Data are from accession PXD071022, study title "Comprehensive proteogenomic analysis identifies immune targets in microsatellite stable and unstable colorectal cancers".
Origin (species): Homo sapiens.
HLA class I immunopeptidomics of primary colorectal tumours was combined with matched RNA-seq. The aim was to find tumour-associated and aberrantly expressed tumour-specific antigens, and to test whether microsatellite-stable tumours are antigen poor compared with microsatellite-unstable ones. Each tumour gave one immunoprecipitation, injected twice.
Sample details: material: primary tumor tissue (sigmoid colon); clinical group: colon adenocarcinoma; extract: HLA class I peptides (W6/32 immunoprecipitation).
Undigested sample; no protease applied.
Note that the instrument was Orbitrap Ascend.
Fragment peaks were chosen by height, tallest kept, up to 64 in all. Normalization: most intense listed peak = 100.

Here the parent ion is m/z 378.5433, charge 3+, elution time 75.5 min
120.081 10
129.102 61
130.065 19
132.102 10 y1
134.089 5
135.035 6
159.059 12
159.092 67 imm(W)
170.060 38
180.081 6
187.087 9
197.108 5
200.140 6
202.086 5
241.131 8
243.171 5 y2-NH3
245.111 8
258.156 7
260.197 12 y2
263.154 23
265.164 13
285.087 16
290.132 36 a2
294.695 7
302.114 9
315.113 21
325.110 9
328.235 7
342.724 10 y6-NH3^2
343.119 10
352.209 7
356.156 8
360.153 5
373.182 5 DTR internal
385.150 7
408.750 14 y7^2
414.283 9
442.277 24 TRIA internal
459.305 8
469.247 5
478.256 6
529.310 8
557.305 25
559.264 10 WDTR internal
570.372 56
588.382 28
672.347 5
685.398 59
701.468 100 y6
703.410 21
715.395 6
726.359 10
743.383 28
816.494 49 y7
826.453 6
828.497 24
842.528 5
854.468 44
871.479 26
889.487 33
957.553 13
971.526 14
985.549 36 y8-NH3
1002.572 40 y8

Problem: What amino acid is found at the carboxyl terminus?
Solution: Leucine or isoleucine, symbol L/I.

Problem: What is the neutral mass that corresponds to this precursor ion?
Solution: First m/z − 1.00728, then × 3: 1132.608 Da.

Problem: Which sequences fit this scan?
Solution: MWDTRIAKL
Conf.: 99%

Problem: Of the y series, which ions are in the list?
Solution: y1, y2, y6, y7 and y8.

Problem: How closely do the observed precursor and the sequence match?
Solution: A theoretical m/z of 378.5427 puts the error at +1.6 ppm.

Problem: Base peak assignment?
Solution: Identity of m/z 701.468: y6 - the last 6 residues (TRIAKL), charge 1+.